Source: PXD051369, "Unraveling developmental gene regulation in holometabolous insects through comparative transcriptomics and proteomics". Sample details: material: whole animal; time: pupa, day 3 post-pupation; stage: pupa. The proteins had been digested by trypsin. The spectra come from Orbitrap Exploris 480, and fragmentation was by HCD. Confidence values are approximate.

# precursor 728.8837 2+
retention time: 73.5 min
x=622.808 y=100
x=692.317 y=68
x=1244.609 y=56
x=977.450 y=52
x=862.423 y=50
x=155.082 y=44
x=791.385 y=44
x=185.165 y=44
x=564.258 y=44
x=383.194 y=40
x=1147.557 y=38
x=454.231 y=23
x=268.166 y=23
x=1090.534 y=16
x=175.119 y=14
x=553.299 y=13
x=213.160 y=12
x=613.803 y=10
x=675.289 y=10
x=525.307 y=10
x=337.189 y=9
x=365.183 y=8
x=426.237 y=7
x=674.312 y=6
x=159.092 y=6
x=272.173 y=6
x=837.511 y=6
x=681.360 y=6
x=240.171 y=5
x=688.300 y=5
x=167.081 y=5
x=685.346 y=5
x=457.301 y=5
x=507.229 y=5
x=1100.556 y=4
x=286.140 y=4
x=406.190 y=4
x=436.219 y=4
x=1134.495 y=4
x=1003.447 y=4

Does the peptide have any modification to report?
Yes, modified as follows: carbamidomethylation on C12.

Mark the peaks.
175.119 -> y1 | 406.190 -> y3 | 564.258 -> y5 | 692.317 -> y6 | 791.385 -> y7 | 862.423 -> y8 | 977.450 -> y9 | 1090.534 -> y10 | 1147.557 -> y11 | 1244.609 -> y12 | 622.808 -> y12 2+ | 213.160 -> b2 | 674.312 -> y6-H2O | 675.289 -> y6-NH3 | 613.803 -> y12-H2O 2+ | 185.165 -> a2 | 155.082 -> int PG | 268.166 -> int PGL | 286.140 -> int GLD | 383.194 -> int PGLD | 454.231 -> int PGLDA | 553.299 -> int PGLDAV

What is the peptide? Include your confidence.
1) LVPGLDAVQGTC(+57.02)AR (99%)

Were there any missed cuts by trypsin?
It has none.

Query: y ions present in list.
y1, y3, y5, y6, y7, y8, y9, y10, y11 and y12.

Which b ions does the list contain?
b2.